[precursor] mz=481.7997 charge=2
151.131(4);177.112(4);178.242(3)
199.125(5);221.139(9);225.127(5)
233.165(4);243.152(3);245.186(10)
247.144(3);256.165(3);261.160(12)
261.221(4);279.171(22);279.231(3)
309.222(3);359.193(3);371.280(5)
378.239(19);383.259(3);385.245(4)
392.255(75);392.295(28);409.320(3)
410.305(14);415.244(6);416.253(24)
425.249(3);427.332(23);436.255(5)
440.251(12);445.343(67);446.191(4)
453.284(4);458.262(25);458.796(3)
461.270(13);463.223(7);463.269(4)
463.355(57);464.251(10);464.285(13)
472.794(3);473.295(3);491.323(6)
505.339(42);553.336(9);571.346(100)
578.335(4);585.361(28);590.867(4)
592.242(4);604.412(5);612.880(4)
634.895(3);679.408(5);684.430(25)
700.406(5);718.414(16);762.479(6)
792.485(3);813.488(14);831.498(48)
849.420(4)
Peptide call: SLASVIFLL - 99%
PTMs: none; Molecular formula: C47H79N9O12; Calculated monoisotopic mass: 961.5848 Da; Share of listed intensity explained: 45%; Bonds covered: 6 of 8; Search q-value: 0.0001; Protein match: 7-dehydrocholesterol reductase (DHCR7, Q9UBM7); Protein's organism: Homo sapiens; Measured neutral mass: 961.585 Da
Ion assignments: internal IF-CO 233.165 | y2 245.186 | internal IF 261.160 | b4 359.193 | y3 392.255 | b5-H2O 440.251 | b5 458.262 | prec-H2O^2 472.794 | prec-H2O^2 13C 473.295 | y4 505.339 | b6-H2O 553.336 | b6 571.346 | y5 604.412 | b7-H2O 700.406 | b7 718.414 | y7 762.479 | b8-H2O 813.488 | b8 831.498

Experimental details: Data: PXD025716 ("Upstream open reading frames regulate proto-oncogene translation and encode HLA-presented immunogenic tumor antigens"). This one is from Homo sapiens. The sample: material: CD34-enriched hematopoietic progenitor cells from mobilized blood; clinical group: benign (no hematological malignancy); extract: HLA class I peptides (W6/32 immunoaffinity); method: nano-LC-MS/MS, Orbitrap Fusion Lumos, CID, positive. Measurement was carried out with no protease digestion. Fragmentation method: CID.